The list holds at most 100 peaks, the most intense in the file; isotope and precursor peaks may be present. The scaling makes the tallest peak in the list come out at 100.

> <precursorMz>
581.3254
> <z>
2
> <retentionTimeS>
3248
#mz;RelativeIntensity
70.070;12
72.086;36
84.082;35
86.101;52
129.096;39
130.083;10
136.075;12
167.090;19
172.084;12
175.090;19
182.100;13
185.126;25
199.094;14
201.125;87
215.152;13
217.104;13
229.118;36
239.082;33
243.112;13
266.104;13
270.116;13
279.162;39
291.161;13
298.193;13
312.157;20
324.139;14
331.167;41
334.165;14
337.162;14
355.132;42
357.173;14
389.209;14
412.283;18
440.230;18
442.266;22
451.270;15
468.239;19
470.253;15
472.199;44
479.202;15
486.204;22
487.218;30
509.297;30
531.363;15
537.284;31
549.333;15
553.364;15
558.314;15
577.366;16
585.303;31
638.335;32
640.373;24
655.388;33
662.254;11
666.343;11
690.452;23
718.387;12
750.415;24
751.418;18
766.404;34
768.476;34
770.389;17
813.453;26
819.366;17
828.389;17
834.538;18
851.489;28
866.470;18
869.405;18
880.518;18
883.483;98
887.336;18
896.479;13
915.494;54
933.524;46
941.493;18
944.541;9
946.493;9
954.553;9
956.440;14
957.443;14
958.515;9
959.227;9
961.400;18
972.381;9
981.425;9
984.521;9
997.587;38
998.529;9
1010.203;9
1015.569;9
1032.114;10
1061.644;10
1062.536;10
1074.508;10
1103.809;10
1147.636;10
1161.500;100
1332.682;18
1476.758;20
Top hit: VEQDIKVAIF, good
Elemental formula: C54H88N12O16
Calculated mass: 1160.6441 Da
Backbone bonds with an ion: 5 of 9
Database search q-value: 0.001
Protein match: Transcription intermediary factor 1-alpha (TRIM24, O15164)
Measured neutral mass: 1160.636 Da
Residues whose order the peaks leave open: V1-E2, K6-A8, I9-F10
Matched peaks: y2 (279.162), y5 (577.366), y6 (690.452), y8 (933.524), b2 (229.118), b3 (357.173), b4 (472.199), b8 (883.483), b8-NH3 (866.470), a2 (201.125), internal-IKVA (412.283), Imm-K-NH3 (84.082)

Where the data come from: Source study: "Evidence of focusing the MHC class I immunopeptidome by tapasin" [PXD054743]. Derived from Homo sapiens. Conditions of this sample: strain: LCL 721.220; material: B-lymphoblast cell line; genotype: HLA-B*44:05 W147A mutant with tapasin; extract: MHC class I immunoaffinity purified peptides, acid eluted; fraction: 4. Digestion: none; peptides measured without protease treatment. The experiment used TripleTOF 5600 as its mass spectrometer.